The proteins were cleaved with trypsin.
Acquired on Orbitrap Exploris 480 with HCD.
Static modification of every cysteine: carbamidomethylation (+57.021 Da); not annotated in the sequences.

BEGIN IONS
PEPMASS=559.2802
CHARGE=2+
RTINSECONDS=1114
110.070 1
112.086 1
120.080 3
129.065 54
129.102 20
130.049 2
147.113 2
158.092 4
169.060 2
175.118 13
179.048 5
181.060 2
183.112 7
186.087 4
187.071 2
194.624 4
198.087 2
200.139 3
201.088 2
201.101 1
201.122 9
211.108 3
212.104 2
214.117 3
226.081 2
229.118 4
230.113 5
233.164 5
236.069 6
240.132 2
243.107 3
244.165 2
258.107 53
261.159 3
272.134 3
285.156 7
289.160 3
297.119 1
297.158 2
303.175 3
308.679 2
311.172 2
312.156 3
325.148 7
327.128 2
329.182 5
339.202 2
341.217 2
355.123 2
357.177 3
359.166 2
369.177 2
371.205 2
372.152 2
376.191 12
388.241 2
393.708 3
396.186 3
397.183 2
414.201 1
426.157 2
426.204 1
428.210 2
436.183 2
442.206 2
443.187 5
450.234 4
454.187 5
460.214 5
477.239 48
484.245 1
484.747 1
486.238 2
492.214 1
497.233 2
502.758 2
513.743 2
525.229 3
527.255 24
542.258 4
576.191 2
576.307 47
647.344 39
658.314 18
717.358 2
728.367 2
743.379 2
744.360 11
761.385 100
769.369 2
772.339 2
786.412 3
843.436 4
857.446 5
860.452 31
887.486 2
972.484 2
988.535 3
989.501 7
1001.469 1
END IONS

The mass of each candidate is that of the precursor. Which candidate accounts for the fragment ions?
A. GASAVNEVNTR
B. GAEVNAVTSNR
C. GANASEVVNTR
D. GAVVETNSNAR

B (GAEVNAVTSNR). How many b and y ions match? 4 for A, 13 for B, 5 for C and 4 for D.

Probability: 99%
Peak annotations: Imm-R-NH3 112.086, b(2) 129.065, y(1)-NH3 158.092, y(1) 175.118, VT-H2O internal 183.112, NA internal 186.087, AE internal 201.088, VT internal 201.122, EV-H2O internal 211.108, VN internal 214.117, EV internal 229.118, a(3) 230.113, b(3) 258.107, y(2)-NH3 272.134, VNA internal 285.156, y(2) 289.160, a(4) 329.182, b(4) 357.177, y(3)-NH3 359.166, y(3) 376.191, b(5)-NH3 454.187, y(4)-NH3 460.214, y(4) 477.239, b(6)-NH3 525.229, b(6) 542.258, y(5) 576.307, y(6) 647.344, y(7)-H2O 743.379, y(7)-NH3 744.360, y(7) 761.385, y(8) 860.452, y(9) 989.501